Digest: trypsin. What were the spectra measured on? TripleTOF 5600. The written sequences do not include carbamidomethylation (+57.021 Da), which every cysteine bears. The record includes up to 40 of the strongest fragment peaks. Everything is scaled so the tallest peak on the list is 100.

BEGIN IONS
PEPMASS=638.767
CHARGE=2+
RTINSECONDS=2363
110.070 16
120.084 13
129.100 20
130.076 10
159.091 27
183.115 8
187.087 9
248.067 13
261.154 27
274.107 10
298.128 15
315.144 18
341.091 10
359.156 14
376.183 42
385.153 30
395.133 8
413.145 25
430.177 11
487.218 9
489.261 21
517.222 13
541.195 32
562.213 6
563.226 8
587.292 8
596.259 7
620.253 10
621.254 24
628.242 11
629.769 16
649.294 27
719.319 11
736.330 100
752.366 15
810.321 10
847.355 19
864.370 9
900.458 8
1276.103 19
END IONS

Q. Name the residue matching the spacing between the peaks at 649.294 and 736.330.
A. The gap is 87.036, which matches serine (S), residue mass 87.032.

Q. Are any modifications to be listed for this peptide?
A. Yes, modified as follows: cyclisation to pyroglutamate on the N-terminus.

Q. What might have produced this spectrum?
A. [Gln->pyro-Glu]-QDWQSCLDNK (prob. 99%)

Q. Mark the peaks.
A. 736.33 [y6] | 376.18 [y3] | 541.20 [b4] | 385.15 [a3] | 261.15 [y2] | 649.29 [y5] | 159.09 [imm. W] | 413.15 [b3] | 489.26 [y4] | 129.10 [y1-H2O] | 847.36 [y7-NH3] | 315.14 [int(WQ)] | 629.77 [parent-H2O 2+] | 359.16 [y3-NH3] | 248.07 [int(SC)] | 517.22 [y8-NH3 2+] | 628.24 [b5] | 395.13 [b3-H2O]